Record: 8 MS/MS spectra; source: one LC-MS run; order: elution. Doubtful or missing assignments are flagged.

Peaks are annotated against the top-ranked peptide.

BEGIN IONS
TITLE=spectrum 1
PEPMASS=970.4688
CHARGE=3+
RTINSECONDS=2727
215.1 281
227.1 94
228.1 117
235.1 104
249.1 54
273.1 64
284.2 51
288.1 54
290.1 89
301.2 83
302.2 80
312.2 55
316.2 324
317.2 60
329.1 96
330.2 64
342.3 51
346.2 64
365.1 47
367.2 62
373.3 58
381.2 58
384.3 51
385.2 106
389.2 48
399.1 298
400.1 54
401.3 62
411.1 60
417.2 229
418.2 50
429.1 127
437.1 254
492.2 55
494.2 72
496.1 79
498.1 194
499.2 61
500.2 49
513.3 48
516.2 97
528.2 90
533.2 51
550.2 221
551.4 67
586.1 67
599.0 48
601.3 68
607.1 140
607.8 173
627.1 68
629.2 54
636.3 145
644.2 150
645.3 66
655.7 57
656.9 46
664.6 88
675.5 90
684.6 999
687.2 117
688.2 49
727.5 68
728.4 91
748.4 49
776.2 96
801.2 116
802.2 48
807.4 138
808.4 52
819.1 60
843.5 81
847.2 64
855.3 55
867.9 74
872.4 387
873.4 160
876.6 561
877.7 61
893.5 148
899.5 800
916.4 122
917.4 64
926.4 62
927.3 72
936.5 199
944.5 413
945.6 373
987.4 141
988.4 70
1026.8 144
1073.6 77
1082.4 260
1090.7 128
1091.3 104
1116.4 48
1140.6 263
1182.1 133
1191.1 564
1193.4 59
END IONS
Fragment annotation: 290.1: y(2) +DR | 437.1: y(3) +F | 550.2: y(4) +L | 687.2: y(5) +H | 801.2: y(6) +N | 872.4: y(7) +A | 987.4: y(8) +D | 494.2: y(8)(2+) | 1116.4: y(9) +E | 876.6: y(16)(2+) | 944.5: y(17)(2+) +H | 1026.8: y(18)(2+) +Y | 1090.7: y(19)(2+) +Q | 899.5: y(24)(3+) | 215.1: b(2) +TL | 312.2: b(3) +P | 316.2: b(6)(2+) +AFT | 273.1: y(2)-17 | 533.2: y(4)-17 | 365.1: b(4)-18 | 284.2: a(3) | 684.6: y(18)(3+) or y(12)(2+) | 551.4: y(4) isotope | 688.2: y(5) isotope | 802.2: y(6) isotope | 873.4: y(7) isotope | 988.4: y(8) isotope
Sequence: TLPAFTVQYHPEASPGPEDANHLFDR (99%)
Modified residues: none | Monoisotopic mass: 2908.3780 Da | Precursor error: +2.2 ppm | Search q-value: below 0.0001

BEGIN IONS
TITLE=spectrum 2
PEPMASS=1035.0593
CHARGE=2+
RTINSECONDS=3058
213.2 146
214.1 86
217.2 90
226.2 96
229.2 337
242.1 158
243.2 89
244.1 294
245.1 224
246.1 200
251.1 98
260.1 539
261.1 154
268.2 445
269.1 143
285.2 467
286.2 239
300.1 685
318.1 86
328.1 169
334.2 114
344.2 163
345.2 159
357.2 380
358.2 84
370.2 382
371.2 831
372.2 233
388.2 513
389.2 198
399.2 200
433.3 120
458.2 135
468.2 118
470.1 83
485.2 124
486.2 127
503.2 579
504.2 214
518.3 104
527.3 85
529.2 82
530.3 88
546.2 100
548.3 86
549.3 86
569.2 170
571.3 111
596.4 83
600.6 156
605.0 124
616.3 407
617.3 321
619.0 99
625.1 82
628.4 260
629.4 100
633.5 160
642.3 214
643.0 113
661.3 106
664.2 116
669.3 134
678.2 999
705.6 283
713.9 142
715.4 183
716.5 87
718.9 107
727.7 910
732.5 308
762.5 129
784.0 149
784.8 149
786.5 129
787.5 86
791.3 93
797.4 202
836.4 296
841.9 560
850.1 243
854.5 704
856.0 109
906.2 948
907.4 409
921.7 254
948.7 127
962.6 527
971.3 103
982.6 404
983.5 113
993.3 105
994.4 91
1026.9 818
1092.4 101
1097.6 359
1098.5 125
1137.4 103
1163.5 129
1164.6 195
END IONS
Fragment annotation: 260.1: y(2) +LK | 388.2: y(3) +Q | 503.2: y(4) +D | 616.3: y(5) +L | 715.4: y(6) +V | 786.5: y(7) +A | 1163.5: y(10) +ETF | 285.2: b(2) +KR | 529.2: b(4) +PF | 628.4: b(5) +V | 791.3: b(6) +Y | 242.1: y(2)-18 | 370.2: y(3)-18 | 485.2: y(4)-18 | 268.2: b(2)-17 | 504.2: y(4) isotope | 629.4: b(5) isotope | 716.5: y(6) isotope
Sequence: KRPFVYDETFAVLDQLK (99%)
Modified residues: none | Monoisotopic mass: 2068.0993 Da | Precursor error: +2.3 ppm | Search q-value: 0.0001

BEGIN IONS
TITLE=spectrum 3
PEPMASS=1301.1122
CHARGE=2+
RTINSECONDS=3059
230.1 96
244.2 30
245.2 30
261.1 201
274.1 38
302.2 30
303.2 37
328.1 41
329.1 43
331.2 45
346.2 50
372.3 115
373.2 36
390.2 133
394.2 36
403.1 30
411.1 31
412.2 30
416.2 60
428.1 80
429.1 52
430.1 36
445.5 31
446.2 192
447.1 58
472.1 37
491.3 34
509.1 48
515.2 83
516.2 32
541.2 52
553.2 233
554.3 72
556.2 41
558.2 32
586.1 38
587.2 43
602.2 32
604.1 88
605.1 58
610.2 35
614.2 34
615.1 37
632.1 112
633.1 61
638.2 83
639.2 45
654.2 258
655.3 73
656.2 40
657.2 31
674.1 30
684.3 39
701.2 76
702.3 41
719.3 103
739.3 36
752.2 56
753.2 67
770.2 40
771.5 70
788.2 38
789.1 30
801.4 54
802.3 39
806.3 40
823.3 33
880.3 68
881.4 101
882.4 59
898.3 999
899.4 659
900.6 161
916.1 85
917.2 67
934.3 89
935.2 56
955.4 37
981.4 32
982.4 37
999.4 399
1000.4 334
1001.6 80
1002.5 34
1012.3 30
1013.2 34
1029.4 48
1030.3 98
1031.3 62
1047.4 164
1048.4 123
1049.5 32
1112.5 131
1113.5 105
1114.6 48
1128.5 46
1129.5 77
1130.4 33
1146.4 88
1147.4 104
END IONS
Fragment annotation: 261.1: y(2) +NK | 390.2: y(3) +E | 553.2: y(4) +Y | 654.2: y(5) +T | 801.4: y(6) +F | 898.3: y(7) +P | 999.4: y(8) +T | 1112.5: y(9) +I | 230.1: b(2) +ND | 446.2: b(4) +TD | 632.1: b(5) +W | 719.3: b(6) +S | 806.3: b(7) +S | 934.3: b(8) +Q | 1047.4: b(9) +L | 1146.4: b(10) +V | 881.4: y(7)-17 | 981.4: y(8)-18 | 982.4: y(8)-17 | 428.1: b(4)-18 | 614.2: b(5)-18 | 615.1: b(5)-17 | 701.2: b(6)-18 | 788.2: b(7)-18 | 1029.4: b(9)-18 | 1030.3: b(9)-17 | 1128.5: b(10)-18 | 1129.5: b(10)-17 | 303.2: a(3) | 604.1: a(5) | 447.1: b(4) isotope | 554.3: y(4) isotope | 633.1: b(5) isotope | 655.3: y(5) isotope | 882.4: y(7)-17 isotope | 899.4: y(7) isotope | 935.2: b(8) isotope | 1031.3: b(9)-17 isotope | 1048.4: b(9) isotope | 1113.5: y(9) isotope | 1130.4: b(10)-17 isotope
Sequence: NDTDWSSQLVQSQITPFTYENK (99%)
Modified residues: none | Monoisotopic mass: 2600.2031 Da | Precursor error: +2.6 ppm | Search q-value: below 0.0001

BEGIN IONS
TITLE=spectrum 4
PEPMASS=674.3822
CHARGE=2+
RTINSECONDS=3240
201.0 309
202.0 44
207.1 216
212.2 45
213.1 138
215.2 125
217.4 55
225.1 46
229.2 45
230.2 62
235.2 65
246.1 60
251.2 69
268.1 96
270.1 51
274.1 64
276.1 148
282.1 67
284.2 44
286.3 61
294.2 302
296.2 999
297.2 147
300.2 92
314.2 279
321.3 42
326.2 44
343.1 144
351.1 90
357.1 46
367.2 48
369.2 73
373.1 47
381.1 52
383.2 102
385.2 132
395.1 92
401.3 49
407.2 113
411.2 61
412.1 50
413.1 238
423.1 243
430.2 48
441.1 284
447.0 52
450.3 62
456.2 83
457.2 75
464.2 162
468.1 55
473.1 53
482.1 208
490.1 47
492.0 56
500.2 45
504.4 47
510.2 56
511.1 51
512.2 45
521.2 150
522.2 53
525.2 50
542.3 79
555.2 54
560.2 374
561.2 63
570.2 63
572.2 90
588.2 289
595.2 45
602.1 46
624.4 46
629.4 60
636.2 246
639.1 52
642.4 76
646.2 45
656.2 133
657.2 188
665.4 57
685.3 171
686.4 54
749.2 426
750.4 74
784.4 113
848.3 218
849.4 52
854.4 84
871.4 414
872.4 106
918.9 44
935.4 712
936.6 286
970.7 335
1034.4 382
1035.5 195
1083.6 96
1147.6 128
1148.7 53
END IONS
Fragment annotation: 294.2: y(2) +M(+15.99)K | 407.2: y(3) +L | 521.2: y(4) +N | 636.2: y(5) +D | 749.2: y(6) +I | 848.3: y(7) +V | 935.4: y(8) +S | 1034.4: y(9) +V | 1147.6: y(10) +I | 201.0: b(2) +VT | 314.2: b(3) +I | 413.1: b(4) +V | 500.2: b(5) +S | 276.1: y(2)-18 | 296.2: b(3)-18 | 395.1: b(4)-18 | 385.2: a(4) | 522.2: y(4) isotope | 750.4: y(6) isotope | 849.4: y(7) isotope | 936.6: y(8) isotope | 1035.5: y(9) isotope | 1148.7: y(10) isotope
Sequence: VTIVSVIDNLM(+15.99)K (99%)
Modified residues: oxidation on M11 | Monoisotopic mass: 1346.7479 Da | Precursor error: +1.4 ppm | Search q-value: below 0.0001

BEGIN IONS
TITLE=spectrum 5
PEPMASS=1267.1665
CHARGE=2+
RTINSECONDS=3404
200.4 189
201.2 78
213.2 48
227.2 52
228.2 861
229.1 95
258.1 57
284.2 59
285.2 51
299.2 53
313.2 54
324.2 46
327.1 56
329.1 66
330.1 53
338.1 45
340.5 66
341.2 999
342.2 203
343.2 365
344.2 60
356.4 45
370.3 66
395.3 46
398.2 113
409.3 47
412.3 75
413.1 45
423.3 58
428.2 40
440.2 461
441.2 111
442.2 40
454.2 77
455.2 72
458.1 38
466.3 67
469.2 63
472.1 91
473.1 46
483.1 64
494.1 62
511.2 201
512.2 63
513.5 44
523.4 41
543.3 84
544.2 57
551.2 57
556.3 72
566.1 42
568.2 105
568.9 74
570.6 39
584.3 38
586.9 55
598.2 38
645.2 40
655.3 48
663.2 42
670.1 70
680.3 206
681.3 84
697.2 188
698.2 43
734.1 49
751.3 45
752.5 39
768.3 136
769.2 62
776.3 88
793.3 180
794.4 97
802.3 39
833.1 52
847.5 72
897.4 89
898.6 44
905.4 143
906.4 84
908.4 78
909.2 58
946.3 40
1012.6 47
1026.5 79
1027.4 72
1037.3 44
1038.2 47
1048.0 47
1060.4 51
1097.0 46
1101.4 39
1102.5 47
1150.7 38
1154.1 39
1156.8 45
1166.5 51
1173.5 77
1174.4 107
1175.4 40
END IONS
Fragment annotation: 343.2: y(3) +PVK | 472.1: y(4) +E | 543.3: y(5) +A | 793.3: y(7) +LH | 908.4: y(8) +D | 1037.3: y(9) +E | 228.2: b(2) +NI | 341.2: b(3) +I | 440.2: b(4) +V | 511.2: b(5) +A | 568.2: b(6) +G | 697.2: b(7) +E | 768.3: b(8) +A | 897.4: b(9) +E | 1026.5: b(10) +E | 1173.5: b(11) +F | 454.2: y(4)-18 | 776.3: y(7)-17 | 324.2: b(3)-17 | 423.3: b(4)-17 | 494.1: b(5)-17 | 551.2: b(6)-17 | 751.3: b(8)-17 | 313.2: a(3) | 412.3: a(4) | 680.3: y(6) or b(7)-17 | 441.2: b(4) isotope | 512.2: b(5) isotope | 698.2: b(7) isotope | 769.2: b(8) isotope | 794.4: y(7) isotope | 898.6: b(9) isotope
Sequence: NIIVAGEAEEFLPLEDLHAEPVK (99%)
Modified residues: none | Monoisotopic mass: 2532.3112 Da | Precursor error: +2.9 ppm | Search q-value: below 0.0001

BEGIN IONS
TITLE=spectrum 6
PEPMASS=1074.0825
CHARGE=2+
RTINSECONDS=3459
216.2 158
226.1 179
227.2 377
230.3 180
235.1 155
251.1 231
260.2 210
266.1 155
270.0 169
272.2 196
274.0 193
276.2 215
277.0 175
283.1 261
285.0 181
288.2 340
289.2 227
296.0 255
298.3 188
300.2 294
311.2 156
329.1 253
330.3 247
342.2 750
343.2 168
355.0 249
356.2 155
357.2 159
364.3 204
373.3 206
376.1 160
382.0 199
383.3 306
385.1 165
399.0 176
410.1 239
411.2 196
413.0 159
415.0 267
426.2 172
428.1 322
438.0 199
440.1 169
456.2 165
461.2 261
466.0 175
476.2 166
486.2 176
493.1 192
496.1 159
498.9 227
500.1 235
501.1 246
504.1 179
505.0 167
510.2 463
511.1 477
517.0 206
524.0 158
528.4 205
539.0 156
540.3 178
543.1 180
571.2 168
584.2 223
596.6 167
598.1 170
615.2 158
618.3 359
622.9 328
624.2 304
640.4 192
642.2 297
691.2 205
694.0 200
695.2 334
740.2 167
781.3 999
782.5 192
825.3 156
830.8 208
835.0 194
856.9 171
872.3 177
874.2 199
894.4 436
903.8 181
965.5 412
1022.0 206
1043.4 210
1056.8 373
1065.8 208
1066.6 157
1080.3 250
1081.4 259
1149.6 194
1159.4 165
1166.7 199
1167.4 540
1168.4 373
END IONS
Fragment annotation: 260.2: y(2) +LK | 373.3: y(3) +L | 510.2: y(4) +H | 1166.7: y(10) | 227.2: b(2) +LL | 342.2: b(3) +D | 461.2: a(4) | 825.3: a(7)
Sequence: LLDFYNSQNTNTLLHLLK (90%)
Modified residues: none | Monoisotopic mass: 2146.1423 Da | Precursor error: +3.8 ppm | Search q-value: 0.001

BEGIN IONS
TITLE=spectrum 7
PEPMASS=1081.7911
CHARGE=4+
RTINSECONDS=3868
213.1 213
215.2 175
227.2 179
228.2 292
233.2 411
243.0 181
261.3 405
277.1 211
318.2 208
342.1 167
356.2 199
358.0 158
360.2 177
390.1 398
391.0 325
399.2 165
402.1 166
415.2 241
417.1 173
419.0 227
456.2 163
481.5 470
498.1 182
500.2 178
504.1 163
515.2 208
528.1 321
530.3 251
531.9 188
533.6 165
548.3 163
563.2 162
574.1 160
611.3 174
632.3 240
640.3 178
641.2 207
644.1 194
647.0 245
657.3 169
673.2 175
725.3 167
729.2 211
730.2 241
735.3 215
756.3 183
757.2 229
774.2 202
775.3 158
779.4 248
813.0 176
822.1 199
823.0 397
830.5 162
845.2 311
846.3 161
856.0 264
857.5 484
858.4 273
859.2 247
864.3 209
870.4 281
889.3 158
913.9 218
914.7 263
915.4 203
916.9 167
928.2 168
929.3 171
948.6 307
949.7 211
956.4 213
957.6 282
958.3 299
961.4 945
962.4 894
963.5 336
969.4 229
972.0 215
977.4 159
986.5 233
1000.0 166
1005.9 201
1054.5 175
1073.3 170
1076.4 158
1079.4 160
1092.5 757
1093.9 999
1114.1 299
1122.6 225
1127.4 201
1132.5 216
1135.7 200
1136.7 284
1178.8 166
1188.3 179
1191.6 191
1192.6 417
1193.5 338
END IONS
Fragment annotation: 402.1: y(4) | 515.2: y(5) +L | 735.3: y(7) +GY | 864.3: y(8) +E | 961.4: y(9) +P | 481.5: y(9)(2+) | 1092.5: y(10) +M | 1191.6: y(11) +V | 243.0: b(2) +EL | 822.1: b(14)(2+) | 857.5: b(15)(2+) +A | 957.6: b(17)(2+) +LS | 779.4: b(7)-18 | 215.2: a(2)
Sequence: ELAQLLEEHHEEIAALSIESM(+15.99)VQGASGMIVMPEGYLAGVR (45%); ELAQLLEEHHEEIAALSIESMVQGASGM(+15.99)IVMPEGYLAGVR (45%)
Localization is not certain.

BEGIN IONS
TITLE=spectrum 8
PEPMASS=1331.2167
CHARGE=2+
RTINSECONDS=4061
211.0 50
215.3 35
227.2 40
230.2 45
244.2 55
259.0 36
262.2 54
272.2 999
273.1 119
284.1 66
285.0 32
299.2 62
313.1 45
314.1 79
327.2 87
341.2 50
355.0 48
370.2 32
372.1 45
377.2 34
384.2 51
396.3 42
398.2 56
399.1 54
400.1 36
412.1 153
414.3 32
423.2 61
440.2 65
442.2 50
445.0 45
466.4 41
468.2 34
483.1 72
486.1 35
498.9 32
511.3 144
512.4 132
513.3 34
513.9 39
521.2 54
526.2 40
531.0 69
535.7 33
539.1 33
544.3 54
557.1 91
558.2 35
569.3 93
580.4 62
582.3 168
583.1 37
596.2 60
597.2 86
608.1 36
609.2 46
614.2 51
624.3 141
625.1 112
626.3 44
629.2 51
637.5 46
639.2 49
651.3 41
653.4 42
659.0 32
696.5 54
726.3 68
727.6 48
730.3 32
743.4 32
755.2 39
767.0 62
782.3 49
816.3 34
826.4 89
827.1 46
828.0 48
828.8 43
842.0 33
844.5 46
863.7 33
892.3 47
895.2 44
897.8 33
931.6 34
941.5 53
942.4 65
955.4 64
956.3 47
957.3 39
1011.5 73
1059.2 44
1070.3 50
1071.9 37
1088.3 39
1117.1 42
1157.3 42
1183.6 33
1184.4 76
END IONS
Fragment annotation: 272.2: y(2) +PR | 557.1: y(5) +GLD | 955.4: y(9) | 1183.6: y(11) +LD | 284.1: b(3) +VAI | 412.1: b(5) +AG | 511.3: b(6) +V | 624.3: b(7) +L | 941.5: b(10) +AMD | 327.2: a(4) | 384.2: a(5) | 826.4: y(8) or b(9) | 558.2: y(5) isotope | 956.3: y(9) isotope
Sequence: VAIAGVLAMDPEVLVLDEPTAGLDPR (90%)
Modified residues: none | Monoisotopic mass: 2660.4095 Da | Precursor error: +3.5 ppm | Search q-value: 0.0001

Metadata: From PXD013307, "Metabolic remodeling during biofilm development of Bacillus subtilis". Biological source: Bacillus subtilis subsp. subtilis NCIB 3610 = ATCC 6051 = DSM 10. Protein digestion was performed with trypsin. Fragmentation type: HCD. Fragment m/z values are accurate only to about 0.5.